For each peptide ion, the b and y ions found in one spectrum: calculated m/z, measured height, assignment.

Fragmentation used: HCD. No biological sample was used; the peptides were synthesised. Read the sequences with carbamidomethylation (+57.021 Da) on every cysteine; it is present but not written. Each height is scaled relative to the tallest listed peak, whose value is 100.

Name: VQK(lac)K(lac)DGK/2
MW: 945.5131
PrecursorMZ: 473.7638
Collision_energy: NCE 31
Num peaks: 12
147.113 16 y1
204.134 46 y2
228.134 27 b2
319.161 19 y3
360.200 5 y5^2
424.230 26 y6^2
428.250 12 b3
519.277 34 y4
628.366 3 b4
719.393 100 y5
743.393 4 b5
847.452 35 y6

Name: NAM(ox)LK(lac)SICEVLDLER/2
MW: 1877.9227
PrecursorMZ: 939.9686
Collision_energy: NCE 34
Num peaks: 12
175.119 88 y1
186.087 12 b2
304.162 14 y2
333.123 100 b3
417.246 65 y3
446.207 25 b4
503.738 22 b8^2
532.273 34 y4
645.357 21 y5
646.323 8 b5
744.425 19 y6
873.468 14 y7

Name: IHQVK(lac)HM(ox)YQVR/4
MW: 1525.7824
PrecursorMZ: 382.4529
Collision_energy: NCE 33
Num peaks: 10
175.119 100 y1
251.150 82 b2
274.187 94 y2
379.209 25 b3
402.246 24 y3
408.230 21 b6^2
425.205 12 y6^2
481.747 16 b7^2
565.309 54 y4
678.393 12 b5

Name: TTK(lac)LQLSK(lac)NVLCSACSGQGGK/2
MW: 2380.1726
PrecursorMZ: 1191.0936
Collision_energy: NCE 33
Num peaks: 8
147.113 24 y1
261.156 56 y3
403.219 100 b3
446.236 60 y5
516.303 60 b4
533.268 85 y6
644.361 47 b5
1337.594 64 y13

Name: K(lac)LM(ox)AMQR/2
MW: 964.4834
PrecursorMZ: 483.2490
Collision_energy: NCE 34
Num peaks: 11
175.119 41 y1
253.131 24 y4^2
303.178 11 y2
314.207 23 b2
326.649 2 y5^2
383.191 4 y6^2
434.218 9 y3
461.243 6 b3
505.255 33 y4
652.291 100 y5
765.375 38 y6

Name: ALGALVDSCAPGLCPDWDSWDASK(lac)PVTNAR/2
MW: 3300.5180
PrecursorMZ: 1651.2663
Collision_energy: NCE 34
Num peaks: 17
175.119 12 y1
185.128 10 b2
242.150 26 b3
246.156 6 y2
313.187 33 b4
360.199 9 y3
426.271 14 b5
461.247 20 y4
525.340 15 b6
657.368 100 y6
857.484 15 y7
944.516 19 y8
1015.553 37 y9
1130.580 16 y10
1316.659 6 y11
1403.691 25 y12
1704.798 12 y14

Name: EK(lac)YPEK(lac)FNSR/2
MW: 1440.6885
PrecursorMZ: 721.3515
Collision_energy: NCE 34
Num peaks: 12
175.119 26 y1
262.151 5 y2
330.166 33 b2
376.194 5 y3
475.241 21 y7^2
493.229 7 b3
523.262 9 y4
556.772 5 y8^2
723.378 14 y5
852.421 9 y6
949.474 100 y7
1112.537 32 y8

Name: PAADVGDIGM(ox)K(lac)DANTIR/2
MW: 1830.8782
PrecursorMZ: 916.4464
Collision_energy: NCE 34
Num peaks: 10
169.097 1 b2
175.119 32 y1
240.134 2 b3
288.203 3 y2
355.161 1 b4
511.251 6 b6
626.278 1 b7
689.358 100 y6
739.362 1 b8
739.369 1 y13^2

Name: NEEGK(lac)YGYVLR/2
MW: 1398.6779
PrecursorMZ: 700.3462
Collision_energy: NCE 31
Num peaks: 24
175.119 26 y1
244.093 58 b2
288.203 19 y2
304.182 1 y5^2
373.135 25 b3
385.713 1 y6^2
387.271 18 y3
397.172 1 b6^2
430.157 7 b4
485.771 3 y7^2
514.282 1 y8^2
550.335 10 y4
578.803 1 y9^2
607.356 76 y5
630.273 3 b5
643.325 1 y10^2
770.420 100 y6
793.336 1 b6
970.536 14 y7
1013.421 1 b8
1027.557 75 y8
1112.490 1 b9
1156.600 62 y9
1285.642 1 y10

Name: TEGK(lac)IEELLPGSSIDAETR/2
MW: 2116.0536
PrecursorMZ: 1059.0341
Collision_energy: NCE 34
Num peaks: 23
175.119 8 y1
231.098 5 b2
276.167 9 y2
288.119 1 b3
476.246 17 y4
488.235 13 b4
591.273 3 y5
601.319 3 b5
704.357 2 y6
730.362 4 b6
791.389 2 y7
859.404 4 b7
878.421 2 y8
915.478 1 y16^2
935.443 5 y9
972.488 4 b8
1032.496 100 y10
1085.573 7 b9
1145.580 19 y11
1258.664 10 y12
1387.706 8 y13
1516.749 12 y14
1629.833 7 y15

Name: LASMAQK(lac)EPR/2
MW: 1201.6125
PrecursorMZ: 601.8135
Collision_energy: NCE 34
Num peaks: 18
175.119 18 y1
185.128 42 b2
272.160 17 b3
272.172 44 y2
365.198 4 y5^2
400.717 7 y6^2
401.214 13 y3
403.201 2 b4
466.231 4 b8^2
466.237 4 y7^2
474.238 2 b5
601.330 37 y4
729.389 50 y5
800.426 100 y6
931.455 32 b8
931.467 32 y7
1018.499 91 y8
1089.536 29 y9

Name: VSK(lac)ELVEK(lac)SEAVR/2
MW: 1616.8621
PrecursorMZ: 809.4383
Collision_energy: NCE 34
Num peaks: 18
175.119 32 y1
187.108 3 b2
274.187 7 y2
345.224 11 y3
387.224 8 b3
429.234 3 b7^2
474.267 9 y4
516.266 17 b4
561.299 28 y5
629.350 8 b5
716.388 2 y11^2
761.415 39 y6
890.458 100 y7
989.526 96 y8
1102.610 80 y9
1231.653 70 y10
1431.769 8 y11
1518.801 4 y12